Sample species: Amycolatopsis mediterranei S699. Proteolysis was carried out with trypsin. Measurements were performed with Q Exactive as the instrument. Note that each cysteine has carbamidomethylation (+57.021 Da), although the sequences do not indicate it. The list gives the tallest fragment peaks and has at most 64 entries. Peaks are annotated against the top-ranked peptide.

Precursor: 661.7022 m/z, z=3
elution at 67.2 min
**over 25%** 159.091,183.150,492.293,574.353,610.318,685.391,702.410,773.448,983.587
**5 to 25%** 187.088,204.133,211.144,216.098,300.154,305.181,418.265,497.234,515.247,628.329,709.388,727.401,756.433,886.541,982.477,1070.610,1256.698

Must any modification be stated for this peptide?
The answer is no.

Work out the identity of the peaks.
y2 +GK = 204.133, y3 +T = 305.181, y4 +L = 418.265, y6 +GV = 574.353, y7 +Q = 702.410, y8 +A = 773.448, y9 +I = 886.541, y10 +P = 983.587, y10²⁺ = 492.293, y11 +S = 1070.610, y12 +W = 1256.698, b3 +EGL = 300.154, b5 +SQ = 515.247, b6 +I = 628.329, b7 +V = 727.401, y7-NH3 = 685.391, y8-NH3 = 756.433, b5-H2O = 497.234, b6-H2O = 610.318, b7-H2O = 709.388, internal-PI-CO = 183.150, internal-PI = 211.144, internal-SQ = 216.098, W immonium = 159.091

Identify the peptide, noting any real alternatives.
EGLSQIVWSPIAQGVLTGK, confident

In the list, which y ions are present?
y2, y3, y4, y6, y7, y8, y9, y10, y11 and y12.